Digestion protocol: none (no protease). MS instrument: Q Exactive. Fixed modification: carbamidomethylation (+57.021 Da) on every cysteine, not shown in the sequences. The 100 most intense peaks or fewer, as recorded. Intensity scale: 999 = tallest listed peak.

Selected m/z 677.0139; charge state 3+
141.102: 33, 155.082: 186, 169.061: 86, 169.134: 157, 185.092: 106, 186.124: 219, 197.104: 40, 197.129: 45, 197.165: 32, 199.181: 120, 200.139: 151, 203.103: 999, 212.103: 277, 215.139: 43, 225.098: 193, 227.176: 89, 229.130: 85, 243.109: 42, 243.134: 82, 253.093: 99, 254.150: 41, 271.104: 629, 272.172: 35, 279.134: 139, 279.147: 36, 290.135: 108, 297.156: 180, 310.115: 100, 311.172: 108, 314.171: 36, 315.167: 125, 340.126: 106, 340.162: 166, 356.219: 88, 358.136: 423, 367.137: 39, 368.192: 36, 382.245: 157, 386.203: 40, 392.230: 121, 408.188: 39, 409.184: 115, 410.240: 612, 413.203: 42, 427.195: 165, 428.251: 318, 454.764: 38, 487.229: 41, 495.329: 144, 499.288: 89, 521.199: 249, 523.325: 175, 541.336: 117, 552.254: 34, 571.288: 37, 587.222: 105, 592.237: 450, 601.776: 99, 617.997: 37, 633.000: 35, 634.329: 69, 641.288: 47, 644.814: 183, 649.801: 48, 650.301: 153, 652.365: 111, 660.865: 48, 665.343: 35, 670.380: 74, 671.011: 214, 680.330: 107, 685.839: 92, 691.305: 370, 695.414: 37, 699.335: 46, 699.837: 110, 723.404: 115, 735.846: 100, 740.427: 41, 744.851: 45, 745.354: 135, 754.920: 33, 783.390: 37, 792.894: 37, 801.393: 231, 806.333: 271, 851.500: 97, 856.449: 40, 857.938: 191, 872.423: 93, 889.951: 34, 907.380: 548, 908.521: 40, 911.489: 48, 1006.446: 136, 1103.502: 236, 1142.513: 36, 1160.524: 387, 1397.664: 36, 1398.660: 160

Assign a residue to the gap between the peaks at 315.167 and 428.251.
Measured gap 113.084 versus residue mass 113.084: a match to leucine or isoleucine (L/I).

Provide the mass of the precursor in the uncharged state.
The calculation (m/z − 1.00728) × 3 returns 2028.020 Da.

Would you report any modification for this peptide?
No modifications to list.

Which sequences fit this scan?
- EGKLLEAKGPVTDVAYSHD - 99%

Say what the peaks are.
y2+ at 271.104; y3+ at 358.136; y4+ at 521.199; y5+ at 592.237; y6+ at 691.305; y7+ at 806.333; y8+ at 907.380; y9+ at 1006.446; y10+ at 1103.502; y10++ at 552.254; y11+ at 1160.524; y12++ at 644.814; y13++ at 680.330; y14++ at 744.851; y15++ at 801.393; y16++ at 857.938; b3+ at 315.167; b4+ at 428.251; b5+ at 541.336; b6+ at 670.380; b15++ at 754.920; y2-H2O+ at 253.093; y3-H2O+ at 340.126; y11-H2O+ at 1142.513; y14-H2O++ at 735.846; b2-H2O+ at 169.061; b3-H2O+ at 297.156; b4-H2O+ at 410.240; b5-H2O+ at 523.325; b6-H2O+ at 652.365; b7-H2O+ at 723.404; b8-H2O+ at 851.500; b9-H2O+ at 908.521; b9-H2O++ at 454.764; b13-H2O++ at 660.865; parent-H2O+++ at 671.011; internal-GP at 155.082; internal-PV-CO at 169.134; internal-GK at 186.124; internal-SH-CO at 197.104; internal-PV at 197.129; internal-LL-CO at 199.181; internal-AK at 200.139; internal-LE-CO at 215.139; internal-SH at 225.098; internal-LL at 227.176; internal-LE at 243.134; internal-GPV at 254.150; internal-LEA at 314.171; internal-LLE at 356.219; internal-KGPV at 382.245; internal-EAKG at 386.203; internal-PVTD at 413.203